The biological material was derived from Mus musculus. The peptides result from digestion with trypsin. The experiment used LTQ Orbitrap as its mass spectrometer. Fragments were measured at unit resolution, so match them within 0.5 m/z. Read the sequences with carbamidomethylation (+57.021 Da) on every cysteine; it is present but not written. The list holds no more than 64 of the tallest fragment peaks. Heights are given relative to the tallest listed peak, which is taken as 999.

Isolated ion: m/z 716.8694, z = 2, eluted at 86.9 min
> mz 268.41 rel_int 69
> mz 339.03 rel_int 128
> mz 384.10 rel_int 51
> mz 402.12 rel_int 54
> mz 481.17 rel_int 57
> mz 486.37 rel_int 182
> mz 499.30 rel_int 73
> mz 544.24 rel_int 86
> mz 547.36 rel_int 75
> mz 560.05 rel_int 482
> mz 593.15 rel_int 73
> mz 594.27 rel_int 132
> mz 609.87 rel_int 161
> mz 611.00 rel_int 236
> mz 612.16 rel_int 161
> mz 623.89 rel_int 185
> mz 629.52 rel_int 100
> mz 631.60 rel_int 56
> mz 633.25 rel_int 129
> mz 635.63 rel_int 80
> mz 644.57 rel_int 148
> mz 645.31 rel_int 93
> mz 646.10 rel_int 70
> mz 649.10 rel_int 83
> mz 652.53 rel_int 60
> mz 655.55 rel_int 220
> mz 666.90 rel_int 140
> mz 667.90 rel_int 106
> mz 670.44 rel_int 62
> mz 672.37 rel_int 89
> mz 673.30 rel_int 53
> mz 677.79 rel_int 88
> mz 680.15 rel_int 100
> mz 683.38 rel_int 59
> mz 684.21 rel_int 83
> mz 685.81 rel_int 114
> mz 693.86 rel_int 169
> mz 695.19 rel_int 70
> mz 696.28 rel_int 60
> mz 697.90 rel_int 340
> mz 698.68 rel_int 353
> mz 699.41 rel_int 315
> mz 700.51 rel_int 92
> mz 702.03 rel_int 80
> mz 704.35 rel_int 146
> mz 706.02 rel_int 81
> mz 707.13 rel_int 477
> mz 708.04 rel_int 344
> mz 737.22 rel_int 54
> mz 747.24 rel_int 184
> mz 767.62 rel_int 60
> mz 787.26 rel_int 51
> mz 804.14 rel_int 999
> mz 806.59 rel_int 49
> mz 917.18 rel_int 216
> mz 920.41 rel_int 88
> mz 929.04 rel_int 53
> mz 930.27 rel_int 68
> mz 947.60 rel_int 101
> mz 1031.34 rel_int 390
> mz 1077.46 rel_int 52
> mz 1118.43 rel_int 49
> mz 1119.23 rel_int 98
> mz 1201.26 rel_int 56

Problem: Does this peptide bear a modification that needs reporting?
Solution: Yes, report a heavy SILAC label on R14.

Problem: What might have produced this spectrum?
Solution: GSSGLNLGNFFASR(+6), 99%

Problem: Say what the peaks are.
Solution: y3 = 339.03, y5 = 633.25, y6 = 747.24, y7 = 804.14, y8 = 917.18, y9 = 1031.34, b5 = 402.12, y7-NH3 = 787.26, b5-H2O = 384.10, b10-NH3 = 930.27, b11-NH3 = 1077.46

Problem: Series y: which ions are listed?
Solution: y3, y5, y6, y7, y8 and y9.

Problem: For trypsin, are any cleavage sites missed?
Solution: There are none.